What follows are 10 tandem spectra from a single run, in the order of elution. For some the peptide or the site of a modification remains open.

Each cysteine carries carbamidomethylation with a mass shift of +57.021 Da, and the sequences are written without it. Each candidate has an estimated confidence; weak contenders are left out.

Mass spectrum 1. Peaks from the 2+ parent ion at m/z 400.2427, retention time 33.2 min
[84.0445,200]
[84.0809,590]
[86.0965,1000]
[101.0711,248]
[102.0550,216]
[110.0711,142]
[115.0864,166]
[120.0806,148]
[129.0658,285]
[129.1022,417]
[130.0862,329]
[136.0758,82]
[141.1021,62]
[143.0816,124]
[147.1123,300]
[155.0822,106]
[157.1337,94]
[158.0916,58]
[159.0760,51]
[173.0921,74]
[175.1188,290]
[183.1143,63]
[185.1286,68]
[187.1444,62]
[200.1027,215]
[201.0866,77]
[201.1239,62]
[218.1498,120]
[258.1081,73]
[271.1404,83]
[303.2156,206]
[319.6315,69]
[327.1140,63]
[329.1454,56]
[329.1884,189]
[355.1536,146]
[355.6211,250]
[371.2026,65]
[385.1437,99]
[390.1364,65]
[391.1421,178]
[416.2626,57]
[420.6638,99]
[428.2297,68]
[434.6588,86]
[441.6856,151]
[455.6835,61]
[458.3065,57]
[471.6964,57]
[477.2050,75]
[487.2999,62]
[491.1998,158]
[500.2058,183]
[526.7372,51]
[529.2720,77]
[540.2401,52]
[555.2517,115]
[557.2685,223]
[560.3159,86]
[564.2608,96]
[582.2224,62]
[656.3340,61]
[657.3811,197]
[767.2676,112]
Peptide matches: {"AAGAALIGR": "60%", "another sequence or form": "40%"}
Peak assignments: 175.1188 -> y1; 458.3065 -> y4; 143.0816 -> b2; 200.1027 -> b3; 271.1404 -> b4; 158.0916 -> y1-NH3; 115.0864 -> a2; 86.0965 -> imm(L/I)

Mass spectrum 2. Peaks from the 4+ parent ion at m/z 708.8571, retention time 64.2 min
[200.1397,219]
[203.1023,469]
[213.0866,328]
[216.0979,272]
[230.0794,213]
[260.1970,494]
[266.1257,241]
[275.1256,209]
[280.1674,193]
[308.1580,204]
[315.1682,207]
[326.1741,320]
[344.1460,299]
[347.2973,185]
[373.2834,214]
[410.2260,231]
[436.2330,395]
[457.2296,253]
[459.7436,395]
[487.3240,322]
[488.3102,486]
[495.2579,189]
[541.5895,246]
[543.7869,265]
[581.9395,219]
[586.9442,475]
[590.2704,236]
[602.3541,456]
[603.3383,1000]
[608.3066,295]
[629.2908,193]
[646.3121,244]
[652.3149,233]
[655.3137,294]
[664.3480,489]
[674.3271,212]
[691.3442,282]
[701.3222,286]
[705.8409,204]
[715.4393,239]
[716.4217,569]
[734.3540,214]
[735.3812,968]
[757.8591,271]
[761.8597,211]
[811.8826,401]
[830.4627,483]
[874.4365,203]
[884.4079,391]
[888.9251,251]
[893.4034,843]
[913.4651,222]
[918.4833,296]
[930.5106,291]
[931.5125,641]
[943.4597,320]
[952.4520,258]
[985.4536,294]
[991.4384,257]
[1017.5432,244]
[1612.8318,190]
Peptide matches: no confident match

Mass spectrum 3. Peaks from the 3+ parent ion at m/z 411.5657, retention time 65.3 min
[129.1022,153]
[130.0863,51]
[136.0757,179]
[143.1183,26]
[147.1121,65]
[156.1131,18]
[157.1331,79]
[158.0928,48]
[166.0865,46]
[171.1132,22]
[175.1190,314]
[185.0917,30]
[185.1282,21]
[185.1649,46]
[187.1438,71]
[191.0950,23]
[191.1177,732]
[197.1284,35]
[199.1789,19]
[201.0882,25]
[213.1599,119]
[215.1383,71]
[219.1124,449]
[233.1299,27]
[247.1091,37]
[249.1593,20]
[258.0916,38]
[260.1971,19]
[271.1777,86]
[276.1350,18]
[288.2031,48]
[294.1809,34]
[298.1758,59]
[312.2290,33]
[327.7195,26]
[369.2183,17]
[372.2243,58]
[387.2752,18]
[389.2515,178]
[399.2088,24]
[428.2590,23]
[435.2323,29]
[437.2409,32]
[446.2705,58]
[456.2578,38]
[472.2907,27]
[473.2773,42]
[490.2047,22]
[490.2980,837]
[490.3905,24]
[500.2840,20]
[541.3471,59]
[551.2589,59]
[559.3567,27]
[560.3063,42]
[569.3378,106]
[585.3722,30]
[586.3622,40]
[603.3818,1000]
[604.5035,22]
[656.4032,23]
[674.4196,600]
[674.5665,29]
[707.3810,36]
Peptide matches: {"ILRGELPCFK": "75%", "another sequence or form": "25%"}
Peak assignments: 147.1121 -> y1; 294.1809 -> y2; 551.2589 -> y4; 276.1350 -> y4++; 560.3063 -> y9++; 569.3378 -> b5; 129.1022 -> y1-H2O; 130.0863 -> y1-NH3; 199.1789 -> a2; 541.3471 -> a5
Likely also present: FAITTLR (2+), giving 175.1190 -> y1; 219.1124 -> b2; 288.2031 -> y2; 389.2515 -> y3; 490.2980 -> y4; 603.3818 -> y5; 674.4196 -> y6

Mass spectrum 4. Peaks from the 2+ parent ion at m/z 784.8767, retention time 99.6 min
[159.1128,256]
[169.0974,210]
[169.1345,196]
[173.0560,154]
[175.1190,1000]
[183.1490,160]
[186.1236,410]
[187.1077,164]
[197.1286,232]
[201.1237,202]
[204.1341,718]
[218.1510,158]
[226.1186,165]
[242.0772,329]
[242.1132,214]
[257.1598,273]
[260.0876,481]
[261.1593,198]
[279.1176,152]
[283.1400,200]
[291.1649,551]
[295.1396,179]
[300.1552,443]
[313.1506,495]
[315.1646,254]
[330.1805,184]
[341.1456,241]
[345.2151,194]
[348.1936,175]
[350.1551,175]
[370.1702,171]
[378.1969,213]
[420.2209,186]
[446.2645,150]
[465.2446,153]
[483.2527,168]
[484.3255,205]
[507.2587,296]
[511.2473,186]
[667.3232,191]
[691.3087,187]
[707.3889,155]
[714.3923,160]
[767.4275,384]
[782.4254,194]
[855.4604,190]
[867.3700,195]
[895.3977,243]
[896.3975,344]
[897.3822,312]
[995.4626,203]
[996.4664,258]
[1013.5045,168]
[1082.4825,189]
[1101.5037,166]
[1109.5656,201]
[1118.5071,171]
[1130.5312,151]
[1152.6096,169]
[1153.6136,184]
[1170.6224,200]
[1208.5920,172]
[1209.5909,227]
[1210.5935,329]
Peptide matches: unidentified

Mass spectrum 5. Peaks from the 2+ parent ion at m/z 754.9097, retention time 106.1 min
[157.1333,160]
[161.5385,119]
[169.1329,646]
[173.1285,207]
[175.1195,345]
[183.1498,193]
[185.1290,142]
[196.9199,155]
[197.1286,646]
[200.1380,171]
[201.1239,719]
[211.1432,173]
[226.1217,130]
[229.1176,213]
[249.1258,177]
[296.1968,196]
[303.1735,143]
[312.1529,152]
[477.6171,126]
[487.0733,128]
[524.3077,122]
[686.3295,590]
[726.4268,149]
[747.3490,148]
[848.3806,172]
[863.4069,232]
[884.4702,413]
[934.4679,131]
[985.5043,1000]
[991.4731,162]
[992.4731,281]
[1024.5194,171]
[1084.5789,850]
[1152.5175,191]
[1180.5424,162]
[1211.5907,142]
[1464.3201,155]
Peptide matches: {"IDPVVTYLNVGYR": "85%", "another sequence or form": "15%"}
Calculated monoisotopic mass: 1507.8035 Da; Explained intensity: 40%; Organism: Cupriavidus metallidurans
Peak assignments: 175.1195 -> y1; 884.4702 -> y7; 985.5043 -> y8; 1084.5789 -> y9; 229.1176 -> b2; 524.3077 -> b5; 201.1239 -> a2; 296.1968 -> int(PVV); 312.1529 -> int(DPV)

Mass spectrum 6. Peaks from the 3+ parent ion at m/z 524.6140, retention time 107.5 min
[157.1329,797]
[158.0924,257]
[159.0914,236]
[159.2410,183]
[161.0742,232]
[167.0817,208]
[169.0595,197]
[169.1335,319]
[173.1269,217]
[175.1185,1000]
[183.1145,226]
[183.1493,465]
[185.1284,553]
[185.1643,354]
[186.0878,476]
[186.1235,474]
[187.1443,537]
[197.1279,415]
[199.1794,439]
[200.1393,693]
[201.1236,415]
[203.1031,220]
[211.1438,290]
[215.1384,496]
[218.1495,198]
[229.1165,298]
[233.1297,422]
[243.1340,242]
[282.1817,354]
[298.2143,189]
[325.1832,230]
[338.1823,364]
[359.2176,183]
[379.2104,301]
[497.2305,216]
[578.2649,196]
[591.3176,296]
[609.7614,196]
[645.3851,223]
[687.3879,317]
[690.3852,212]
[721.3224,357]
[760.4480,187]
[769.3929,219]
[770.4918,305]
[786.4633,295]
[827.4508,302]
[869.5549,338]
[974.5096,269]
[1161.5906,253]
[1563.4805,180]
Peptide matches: {"LANIDAFHVMELAK": "90%"}
Calculated monoisotopic mass: 1570.8177 Da; Explained intensity: 22%; Organism: Cupriavidus metallidurans
Peak assignments: 218.1495 -> y2; 591.3176 -> y5; 690.3852 -> y6; 827.4508 -> y7; 974.5096 -> y8; 185.1284 -> b2; 200.1393 -> y2-H2O; 201.1236 -> y2-NH3; 157.1329 -> a2

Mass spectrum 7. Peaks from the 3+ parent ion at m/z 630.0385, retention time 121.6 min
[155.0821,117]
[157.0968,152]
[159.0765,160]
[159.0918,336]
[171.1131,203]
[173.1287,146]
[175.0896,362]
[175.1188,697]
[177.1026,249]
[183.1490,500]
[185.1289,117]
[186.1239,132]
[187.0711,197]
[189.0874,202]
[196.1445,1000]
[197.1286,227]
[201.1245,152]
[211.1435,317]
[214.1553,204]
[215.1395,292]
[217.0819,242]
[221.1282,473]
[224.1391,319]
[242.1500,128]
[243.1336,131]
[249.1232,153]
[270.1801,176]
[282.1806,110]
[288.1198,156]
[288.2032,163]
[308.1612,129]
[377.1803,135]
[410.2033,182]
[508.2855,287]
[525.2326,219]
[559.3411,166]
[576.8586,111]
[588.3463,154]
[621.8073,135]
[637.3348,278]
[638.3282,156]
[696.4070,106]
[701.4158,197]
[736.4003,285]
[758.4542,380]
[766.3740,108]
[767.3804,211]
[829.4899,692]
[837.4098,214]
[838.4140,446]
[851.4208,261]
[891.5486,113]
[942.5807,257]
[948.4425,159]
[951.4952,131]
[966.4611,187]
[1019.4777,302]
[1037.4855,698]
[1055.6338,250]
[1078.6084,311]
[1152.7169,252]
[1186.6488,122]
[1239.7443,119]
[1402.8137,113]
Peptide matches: not identified

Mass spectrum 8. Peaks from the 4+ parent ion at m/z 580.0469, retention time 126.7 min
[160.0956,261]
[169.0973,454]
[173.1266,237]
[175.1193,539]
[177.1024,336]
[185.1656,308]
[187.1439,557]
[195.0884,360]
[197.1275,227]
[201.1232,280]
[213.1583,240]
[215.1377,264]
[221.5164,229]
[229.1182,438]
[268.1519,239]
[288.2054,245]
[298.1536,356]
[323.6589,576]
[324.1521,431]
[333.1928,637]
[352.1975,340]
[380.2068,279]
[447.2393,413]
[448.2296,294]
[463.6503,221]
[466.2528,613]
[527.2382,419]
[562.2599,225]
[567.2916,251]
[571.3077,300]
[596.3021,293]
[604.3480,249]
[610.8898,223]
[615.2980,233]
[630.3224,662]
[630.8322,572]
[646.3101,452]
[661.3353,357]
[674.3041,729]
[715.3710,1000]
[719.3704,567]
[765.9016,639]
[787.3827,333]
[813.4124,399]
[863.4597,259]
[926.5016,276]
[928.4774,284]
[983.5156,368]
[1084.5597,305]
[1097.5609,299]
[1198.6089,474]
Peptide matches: {"GQHGFFLTGLVDRDLVDNWK": "90%"}
Calculated monoisotopic mass: 2316.1651 Da; Explained intensity: 30%; Organism: Cupriavidus metallidurans
Peak assignments: 333.1928 -> y2; 447.2393 -> y3; 562.2599 -> y4; 661.3353 -> y5; 630.3224 -> y10++; 715.3710 -> y12++; 765.9016 -> y13++; 527.2382 -> b5; 674.3041 -> b6; 787.3827 -> b7; 646.3101 -> a6

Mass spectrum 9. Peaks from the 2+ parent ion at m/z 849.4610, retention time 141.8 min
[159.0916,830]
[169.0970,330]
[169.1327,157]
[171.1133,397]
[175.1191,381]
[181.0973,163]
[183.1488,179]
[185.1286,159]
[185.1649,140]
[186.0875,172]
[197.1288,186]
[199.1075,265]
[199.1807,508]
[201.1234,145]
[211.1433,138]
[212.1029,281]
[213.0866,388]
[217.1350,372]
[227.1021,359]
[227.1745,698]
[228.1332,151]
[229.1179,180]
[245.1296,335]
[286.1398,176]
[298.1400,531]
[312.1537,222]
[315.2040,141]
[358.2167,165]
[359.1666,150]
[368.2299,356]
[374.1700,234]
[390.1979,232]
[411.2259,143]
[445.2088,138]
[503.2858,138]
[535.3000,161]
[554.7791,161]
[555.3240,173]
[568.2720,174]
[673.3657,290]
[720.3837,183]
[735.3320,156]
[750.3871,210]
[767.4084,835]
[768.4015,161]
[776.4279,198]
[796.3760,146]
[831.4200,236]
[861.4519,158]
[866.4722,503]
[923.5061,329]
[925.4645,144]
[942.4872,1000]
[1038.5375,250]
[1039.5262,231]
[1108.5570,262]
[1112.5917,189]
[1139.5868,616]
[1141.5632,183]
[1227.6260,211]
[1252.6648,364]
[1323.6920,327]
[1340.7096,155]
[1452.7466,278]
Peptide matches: {"ILMLDGLPNLQDLDK": "90%"}
Calculated monoisotopic mass: 1696.9070 Da; Explained intensity: 22%; Organism: Cupriavidus metallidurans
Peak assignments: 942.4872 -> y8; 1112.5917 -> y10; 1227.6260 -> y11; 1340.7096 -> y12; 227.1745 -> b2; 358.2167 -> b3; 1323.6920 -> b12; 925.4645 -> y8-NH3; 1038.5375 -> y9-NH3; 199.1807 -> a2; 286.1398 -> int(LDG); 568.2720 -> int(PNLQD)

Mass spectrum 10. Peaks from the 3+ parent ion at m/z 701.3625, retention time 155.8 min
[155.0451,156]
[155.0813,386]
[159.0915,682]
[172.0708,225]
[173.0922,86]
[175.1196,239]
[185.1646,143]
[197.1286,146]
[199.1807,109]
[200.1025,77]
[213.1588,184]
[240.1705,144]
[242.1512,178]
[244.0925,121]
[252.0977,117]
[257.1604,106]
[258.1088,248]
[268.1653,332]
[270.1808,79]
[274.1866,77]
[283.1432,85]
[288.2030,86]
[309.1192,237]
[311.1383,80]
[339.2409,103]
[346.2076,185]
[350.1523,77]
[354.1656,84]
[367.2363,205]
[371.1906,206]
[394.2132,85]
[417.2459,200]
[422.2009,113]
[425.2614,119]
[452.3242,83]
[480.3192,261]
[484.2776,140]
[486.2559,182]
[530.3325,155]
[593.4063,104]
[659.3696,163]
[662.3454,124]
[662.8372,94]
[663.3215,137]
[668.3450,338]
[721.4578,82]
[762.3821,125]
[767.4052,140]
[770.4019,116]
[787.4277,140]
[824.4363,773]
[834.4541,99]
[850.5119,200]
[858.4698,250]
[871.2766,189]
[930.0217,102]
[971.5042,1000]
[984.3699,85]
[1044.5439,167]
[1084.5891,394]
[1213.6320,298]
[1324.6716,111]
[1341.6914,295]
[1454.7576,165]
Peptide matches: no reliable match
Some peaks fit a peptide that may have been co-isolated: GSQFYLAMYWAQELAAQK (3+), giving 346.2076 -> y3; 417.2459 -> y4; 530.3325 -> y5; 659.3696 -> y6; 787.4277 -> y7; 858.4698 -> y8; 1044.5439 -> y9

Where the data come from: The sample was prepared from Cupriavidus metallidurans CH34. Conditions of this sample: medium: Tris-buffered mineral salt medium with sodium gluconate. enzyme=trypsin. The spectra come from Orbitrap Exploris 480, and fragmentation was by HCD.